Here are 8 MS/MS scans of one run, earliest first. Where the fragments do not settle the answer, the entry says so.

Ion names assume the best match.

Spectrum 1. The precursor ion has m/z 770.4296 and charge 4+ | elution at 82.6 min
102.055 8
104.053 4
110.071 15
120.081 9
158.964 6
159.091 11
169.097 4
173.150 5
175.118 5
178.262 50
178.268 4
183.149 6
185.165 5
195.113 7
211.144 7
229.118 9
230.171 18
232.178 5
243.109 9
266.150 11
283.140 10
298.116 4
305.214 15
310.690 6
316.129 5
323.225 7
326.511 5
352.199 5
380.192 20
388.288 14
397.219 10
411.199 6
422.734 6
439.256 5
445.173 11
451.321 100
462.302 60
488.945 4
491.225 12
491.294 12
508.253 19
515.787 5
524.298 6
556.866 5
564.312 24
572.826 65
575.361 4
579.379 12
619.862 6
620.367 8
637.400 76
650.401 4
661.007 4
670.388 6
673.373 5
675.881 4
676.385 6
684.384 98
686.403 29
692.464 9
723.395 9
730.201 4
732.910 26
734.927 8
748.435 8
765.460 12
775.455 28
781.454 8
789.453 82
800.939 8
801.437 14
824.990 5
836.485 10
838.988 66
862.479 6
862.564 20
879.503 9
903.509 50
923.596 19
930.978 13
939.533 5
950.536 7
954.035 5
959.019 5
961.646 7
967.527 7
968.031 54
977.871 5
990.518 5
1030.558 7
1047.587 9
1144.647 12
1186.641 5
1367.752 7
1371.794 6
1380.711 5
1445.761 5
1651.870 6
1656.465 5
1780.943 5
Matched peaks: 102.055 -> immonium E, 159.091 -> immonium W, 169.097 -> int(PA), 183.149 -> int(PL-CO), 195.113 -> int(PP), 211.144 -> int(PL), 229.118 -> int(VE), 243.109 -> int(NQ), 266.150 -> int(PPA), 283.140 -> int(PAN), 305.214 -> tag ion, 310.690 -> y2-NH3++, 316.129 -> int(PW[+31.9898]), 380.192 -> int(PPAN), 411.199 -> int(PANQ), 439.256 -> int(EPLV), 445.173 -> int(PW[+31.9898]E), 451.321 -> y1, 462.302 -> b2++, 491.294 -> b1, 508.253 -> int(PPANQ), 515.787 -> y6-NH3++, 524.298 -> y6++, 564.312 -> y7-NH3++, 572.826 -> y7++, 619.862 -> b4++, 620.367 -> y2-NH3, 637.400 -> y2, 684.384 -> b5++, 732.910 -> b6++, 748.435 -> y3-NH3, 765.460 -> y3, 789.453 -> b7++, 838.988 -> b8++, 862.479 -> y4-NH3, 879.503 -> y4, 903.509 -> b9++, 923.596 -> b2, 950.536 -> y5, 959.019 -> b10-H2O++, 968.031 -> b10++, 1030.558 -> y6-NH3, 1047.587 -> y6, 1144.647 -> y7, 1367.752 -> b5
Sequence: [+304.2071]-WK[+304.2071]PW[+31.9898]EPLVEEPPANQWK[+304.2071] [0.85]
Mods: a TMTpro tag on the N-terminus, a TMTpro tag on K2, dioxidation on W4 and a TMTpro tag on K17
Source protein: NADH dehydrogenase [ubiquinone] 1 alpha subcomplex subunit 5 (Ndufa5, Q9CPP6)
Precursor neutral mass: 3077.689 Da

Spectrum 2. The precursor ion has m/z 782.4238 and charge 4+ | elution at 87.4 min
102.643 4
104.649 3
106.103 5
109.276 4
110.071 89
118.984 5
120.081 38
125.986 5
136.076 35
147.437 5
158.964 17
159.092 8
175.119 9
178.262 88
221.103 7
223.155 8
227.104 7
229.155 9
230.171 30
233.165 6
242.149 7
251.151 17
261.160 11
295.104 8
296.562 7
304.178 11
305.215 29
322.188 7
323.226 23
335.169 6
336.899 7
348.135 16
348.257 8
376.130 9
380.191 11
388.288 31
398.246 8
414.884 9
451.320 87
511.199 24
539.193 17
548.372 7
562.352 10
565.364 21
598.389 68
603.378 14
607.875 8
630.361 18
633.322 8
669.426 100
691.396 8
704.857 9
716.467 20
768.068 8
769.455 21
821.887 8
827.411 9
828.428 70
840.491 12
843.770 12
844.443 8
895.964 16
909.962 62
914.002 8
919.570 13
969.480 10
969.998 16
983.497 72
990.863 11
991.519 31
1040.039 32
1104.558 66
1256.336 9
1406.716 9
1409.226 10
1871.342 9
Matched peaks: 110.071 -> immonium H, 120.081 -> immonium F, 136.076 -> immonium Y, 223.155 -> int(HL-CO), 233.165 -> int(FL-CO), 251.151 -> int(HL), 261.160 -> int(FL), 305.215 -> tag ion, 322.188 -> int(HLA), 380.191 -> int(LEH), 451.320 -> y1, 562.352 -> int(EK[+304.2071]), 598.389 -> y2, 630.361 -> b5++, 669.426 -> y3, 827.411 -> b4, 828.428 -> b10++, 843.770 -> b17+++, 909.962 -> b11++, 919.570 -> y5, 983.497 -> b12++, 1040.039 -> b13++, 1104.558 -> b14++
Sequence: [+304.2071]-YETEK[+304.2071]N[-17.0265]NGAGYFLEHLAFK[+304.2071] [0.35] / [+304.2071]-YETEK[+304.2071]NN[-17.0265]GAGYFLEHLAFK[+304.2071] [0.35]
The site of the modification is ambiguous.
Precursor neutral mass: 3125.666 Da

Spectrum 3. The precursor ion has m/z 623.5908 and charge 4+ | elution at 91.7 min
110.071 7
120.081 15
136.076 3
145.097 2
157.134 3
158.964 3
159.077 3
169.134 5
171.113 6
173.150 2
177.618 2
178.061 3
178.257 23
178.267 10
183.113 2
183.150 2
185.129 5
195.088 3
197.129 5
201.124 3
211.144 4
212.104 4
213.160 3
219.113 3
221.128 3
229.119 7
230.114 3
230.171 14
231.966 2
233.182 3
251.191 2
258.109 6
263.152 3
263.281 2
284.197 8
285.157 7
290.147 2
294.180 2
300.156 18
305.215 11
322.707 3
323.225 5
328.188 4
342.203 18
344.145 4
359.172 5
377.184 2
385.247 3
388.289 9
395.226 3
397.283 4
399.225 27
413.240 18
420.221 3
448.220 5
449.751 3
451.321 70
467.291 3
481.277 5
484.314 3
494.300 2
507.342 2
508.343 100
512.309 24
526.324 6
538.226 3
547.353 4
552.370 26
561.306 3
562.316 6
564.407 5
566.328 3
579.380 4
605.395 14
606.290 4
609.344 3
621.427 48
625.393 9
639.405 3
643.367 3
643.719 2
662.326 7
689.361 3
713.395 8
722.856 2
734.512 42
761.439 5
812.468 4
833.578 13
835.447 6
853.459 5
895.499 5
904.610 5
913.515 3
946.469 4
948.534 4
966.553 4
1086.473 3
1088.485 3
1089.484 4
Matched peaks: 120.081 -> immonium F, 159.077 -> b2, 212.104 -> b3-H2O, 230.114 -> b3, 284.197 -> int(AVI), 285.157 -> int(VNA), 305.215 -> tag ion, 328.188 -> int(VID), 344.145 -> int(IDD), 359.172 -> b4-H2O, 377.184 -> b4, 399.225 -> int(AVID), 448.220 -> b5, 451.321 -> y1, 481.277 -> int(PVVNA), 552.370 -> y2, 561.306 -> b6, 605.395 -> y3-H2O, 689.361 -> b7, 835.447 -> y5-H2O, 853.459 -> y5, 946.469 -> b9, 948.534 -> y6-H2O, 966.553 -> y6
Sequence: ASAFALQEQPVVNAVIDDATK[+304.2071] [0.99]
Mods: a TMTpro tag on K21
Source protein: Dihydrolipoyllysine-residue succinyltransferase component of 2-oxoglutarate dehydrogenase complex, mitochondrial (Dlst, Q9D2G2)
Precursor neutral mass: 2490.334 Da

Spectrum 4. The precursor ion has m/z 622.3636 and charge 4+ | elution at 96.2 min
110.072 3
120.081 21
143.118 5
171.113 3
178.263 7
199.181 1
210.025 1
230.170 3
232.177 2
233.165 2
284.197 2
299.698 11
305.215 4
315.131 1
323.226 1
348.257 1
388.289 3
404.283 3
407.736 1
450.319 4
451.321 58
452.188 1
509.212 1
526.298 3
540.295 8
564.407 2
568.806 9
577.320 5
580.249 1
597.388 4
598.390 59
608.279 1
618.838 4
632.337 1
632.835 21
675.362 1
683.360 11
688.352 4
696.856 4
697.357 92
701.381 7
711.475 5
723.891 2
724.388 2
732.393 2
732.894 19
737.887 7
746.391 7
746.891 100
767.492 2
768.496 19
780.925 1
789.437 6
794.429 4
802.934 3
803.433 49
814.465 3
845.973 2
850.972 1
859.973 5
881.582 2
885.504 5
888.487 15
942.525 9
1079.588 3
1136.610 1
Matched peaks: 110.072 -> immonium H, 120.081 -> immonium F, 143.118 -> int(IG-CO), 171.113 -> int(IG), 284.197 -> int(LIG), 299.698 -> y2++, 305.215 -> tag ion, 315.131 -> int(GQE), 404.283 -> b1, 451.321 -> y1, 452.188 -> int(HGQE), 540.295 -> b8++, 568.806 -> b9++, 598.390 -> y2, 632.835 -> b10++, 688.352 -> b11-H2O++, 697.357 -> b11++, 701.381 -> b4, 711.475 -> y3, 737.887 -> b12-H2O++, 746.891 -> b12++, 768.496 -> y4, 794.429 -> b13-H2O++, 803.433 -> b13++, 814.465 -> b5, 850.972 -> b14-H2O++, 859.973 -> b14++, 881.582 -> y5, 885.504 -> b6, 888.487 -> b15++, 942.525 -> b7, 1079.588 -> b8, 1136.610 -> b9
Sequence: [+304.2071]-VEAD[-18.0106]LAGHGQEVLIGLFK[+304.2071] [0.45] / [+304.2071]-VE[-18.0106]ADLAGHGQEVLIGLFK[+304.2071] [0.40]
The site of the modification is ambiguous.
Source protein: Myoglobin (Mb, P04247)
Precursor neutral mass: 2485.425 Da

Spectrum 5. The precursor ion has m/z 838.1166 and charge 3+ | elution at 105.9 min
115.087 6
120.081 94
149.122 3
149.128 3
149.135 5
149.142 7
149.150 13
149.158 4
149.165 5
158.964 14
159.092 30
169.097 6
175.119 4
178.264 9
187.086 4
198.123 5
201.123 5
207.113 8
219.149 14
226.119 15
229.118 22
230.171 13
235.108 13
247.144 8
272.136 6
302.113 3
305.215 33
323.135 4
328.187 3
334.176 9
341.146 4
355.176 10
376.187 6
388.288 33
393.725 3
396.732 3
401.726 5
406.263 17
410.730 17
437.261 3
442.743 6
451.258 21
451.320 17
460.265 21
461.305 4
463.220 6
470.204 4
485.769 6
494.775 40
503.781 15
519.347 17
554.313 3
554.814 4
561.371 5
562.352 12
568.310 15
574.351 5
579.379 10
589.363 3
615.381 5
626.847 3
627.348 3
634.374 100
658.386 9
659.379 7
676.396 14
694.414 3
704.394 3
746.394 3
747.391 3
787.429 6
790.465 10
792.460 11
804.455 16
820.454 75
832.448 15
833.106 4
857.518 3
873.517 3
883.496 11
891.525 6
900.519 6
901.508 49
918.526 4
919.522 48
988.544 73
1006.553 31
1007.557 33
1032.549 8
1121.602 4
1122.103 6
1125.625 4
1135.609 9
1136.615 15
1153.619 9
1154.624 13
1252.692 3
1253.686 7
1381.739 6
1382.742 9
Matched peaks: no assignments
Sequence: no reliable match
Precursor neutral mass: 2511.328 Da

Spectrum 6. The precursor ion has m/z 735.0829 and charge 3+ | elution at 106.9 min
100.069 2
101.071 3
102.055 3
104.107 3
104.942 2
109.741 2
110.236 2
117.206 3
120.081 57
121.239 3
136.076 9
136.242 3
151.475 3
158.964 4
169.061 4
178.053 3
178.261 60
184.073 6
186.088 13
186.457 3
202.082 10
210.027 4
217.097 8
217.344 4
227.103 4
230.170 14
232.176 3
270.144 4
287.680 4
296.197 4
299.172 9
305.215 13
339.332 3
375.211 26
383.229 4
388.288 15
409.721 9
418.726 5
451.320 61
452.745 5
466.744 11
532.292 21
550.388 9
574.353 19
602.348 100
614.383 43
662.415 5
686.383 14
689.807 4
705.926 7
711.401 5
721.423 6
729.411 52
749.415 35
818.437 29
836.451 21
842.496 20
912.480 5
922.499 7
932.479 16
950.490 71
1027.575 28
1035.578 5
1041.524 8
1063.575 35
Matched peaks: 101.071 -> immonium Q, 120.081 -> immonium F, 136.076 -> immonium Y, 184.073 -> int(SN-H2O), 186.088 -> int(GQ), 202.082 -> int(SN), 299.172 -> int(IGQ), 305.215 -> tag ion, 451.320 -> y1, 574.353 -> a3, 602.348 -> b3, 614.383 -> y2, 711.401 -> y3-H2O, 721.423 -> a4, 729.411 -> y3, 749.415 -> b4, 818.437 -> b5-H2O, 836.451 -> b5, 842.496 -> y4, 922.499 -> a6, 932.479 -> b6-H2O, 950.490 -> b6, 1027.575 -> y6, 1035.578 -> a7, 1063.575 -> b7
Sequence: [+304.2071]-D[-18.0106]SIFSNLIGQLDYK[+304.2071] [0.60] / [+304.2071]-DS[-18.0106]IFSNLIGQLDYK[+304.2071] [0.25]
The site of the modification is ambiguous.
Source protein: Trifunctional enzyme subunit alpha, mitochondrial (Hadha, Q8BMS1)
Precursor neutral mass: 2202.227 Da

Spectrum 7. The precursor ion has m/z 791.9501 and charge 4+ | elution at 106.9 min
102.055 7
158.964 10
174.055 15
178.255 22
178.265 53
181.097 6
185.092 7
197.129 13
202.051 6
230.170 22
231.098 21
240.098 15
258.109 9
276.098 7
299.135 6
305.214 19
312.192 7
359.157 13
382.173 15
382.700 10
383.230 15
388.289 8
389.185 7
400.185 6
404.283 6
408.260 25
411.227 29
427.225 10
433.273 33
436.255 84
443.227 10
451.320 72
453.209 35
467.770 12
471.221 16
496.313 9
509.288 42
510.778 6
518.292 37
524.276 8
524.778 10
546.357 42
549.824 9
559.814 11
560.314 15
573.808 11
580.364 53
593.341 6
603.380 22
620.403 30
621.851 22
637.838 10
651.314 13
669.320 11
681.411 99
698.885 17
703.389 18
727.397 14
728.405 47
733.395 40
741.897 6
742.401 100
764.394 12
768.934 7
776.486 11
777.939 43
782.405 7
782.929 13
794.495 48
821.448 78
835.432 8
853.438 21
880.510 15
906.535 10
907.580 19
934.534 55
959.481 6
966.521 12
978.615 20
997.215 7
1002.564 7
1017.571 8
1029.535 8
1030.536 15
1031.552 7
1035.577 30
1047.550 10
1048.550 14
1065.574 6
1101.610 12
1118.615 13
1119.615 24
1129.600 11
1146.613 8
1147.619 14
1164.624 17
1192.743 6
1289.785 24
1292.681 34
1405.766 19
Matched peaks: 102.055 -> immonium E, 299.135 -> int(PSGG), 305.214 -> tag ion, 312.192 -> int(PTL), 359.157 -> int(TEQ), 383.230 -> int(APTL), 389.185 -> int(IGW[+31.9898]), 400.185 -> int(PSGGT), 433.273 -> b1, 451.320 -> y1, 471.221 -> int(PSGGTA), 496.313 -> int(PTLAL), 546.357 -> b2, 580.364 -> y2, 603.380 -> b3, 681.411 -> y3, 776.486 -> y4-H2O, 794.495 -> y4, 821.448 -> b4, 880.510 -> y15++, 906.535 -> a5, 907.580 -> y5, 934.534 -> b5, 978.615 -> y6, 1017.571 -> b6-H2O, 1035.577 -> b6, 1146.613 -> b7-H2O, 1164.624 -> b7, 1192.743 -> y8, 1292.681 -> b8, 1405.766 -> b9
Sequence: [+304.2071]-QIGW[+31.9898]LTEQLPSGGTAPTLALLTEK[+304.2071] [0.90]
Mods: a TMTpro tag on the N-terminus, dioxidation on W4 and a TMTpro tag on K24
Source protein: Alpha-1-syntrophin (Snta1, Q61234)
Precursor neutral mass: 3163.771 Da

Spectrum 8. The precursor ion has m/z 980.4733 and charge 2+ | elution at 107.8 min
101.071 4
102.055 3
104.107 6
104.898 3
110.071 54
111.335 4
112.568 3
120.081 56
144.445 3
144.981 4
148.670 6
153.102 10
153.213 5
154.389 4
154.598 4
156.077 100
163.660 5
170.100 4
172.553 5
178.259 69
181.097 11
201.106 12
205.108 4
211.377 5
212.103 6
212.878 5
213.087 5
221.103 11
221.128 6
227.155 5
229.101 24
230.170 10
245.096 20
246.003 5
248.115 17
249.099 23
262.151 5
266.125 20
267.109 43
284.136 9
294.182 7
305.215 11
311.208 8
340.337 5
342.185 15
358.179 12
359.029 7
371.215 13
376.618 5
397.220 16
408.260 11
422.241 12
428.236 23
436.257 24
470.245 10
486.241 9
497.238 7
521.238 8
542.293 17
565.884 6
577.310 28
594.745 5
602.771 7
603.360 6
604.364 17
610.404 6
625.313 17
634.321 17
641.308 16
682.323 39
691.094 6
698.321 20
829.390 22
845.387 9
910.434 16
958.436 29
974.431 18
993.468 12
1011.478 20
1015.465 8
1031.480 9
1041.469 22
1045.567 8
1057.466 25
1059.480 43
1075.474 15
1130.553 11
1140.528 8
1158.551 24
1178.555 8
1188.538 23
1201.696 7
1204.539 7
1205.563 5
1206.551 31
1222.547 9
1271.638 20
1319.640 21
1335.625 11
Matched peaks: 101.071 -> immonium Q, 102.055 -> immonium E, 110.071 -> immonium H, 120.081 -> immonium F, 156.077 -> y1, 266.125 -> y2-H2O, 267.109 -> y2-NH3, 284.136 -> y2, 305.215 -> tag ion, 358.179 -> int(LPM[+15.9949]), 397.220 -> y3, 408.260 -> a1, 436.257 -> b1, 486.241 -> int(PM[+15.9949]LQ), 577.310 -> y5-CH4SO, 641.308 -> y5, 682.323 -> b3, 829.390 -> b4, 958.436 -> b5, 1041.469 -> b6-H2O, 1059.480 -> b6, 1178.555 -> a7, 1188.538 -> b7-H2O, 1206.551 -> b7, 1319.640 -> b8
Sequence: [+304.2071]-MMDFETFLPM[+15.9949]LQH [0.90] / [+304.2071]-MMDFETFLP[+15.9949]MLQH [0.05]
The site of the modification is ambiguous.
Mods: a TMTpro tag on the N-terminus and oxidation on M10
Source protein: Myosin light chain 3 (Myl3, P09542)
Precursor neutral mass: 1958.932 Da
Cleavage: one end was not made by the enzyme

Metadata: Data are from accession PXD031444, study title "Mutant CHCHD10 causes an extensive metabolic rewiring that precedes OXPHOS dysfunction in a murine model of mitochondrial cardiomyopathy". The sample is from Mus musculus. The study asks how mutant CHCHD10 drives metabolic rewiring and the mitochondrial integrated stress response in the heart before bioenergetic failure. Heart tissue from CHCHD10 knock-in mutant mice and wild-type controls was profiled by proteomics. The sample: material: heart. Proteins were subjected to digestion with trypsin. Spectra were acquired by HCD fragmentation; the instrument was Orbitrap Fusion Lumos.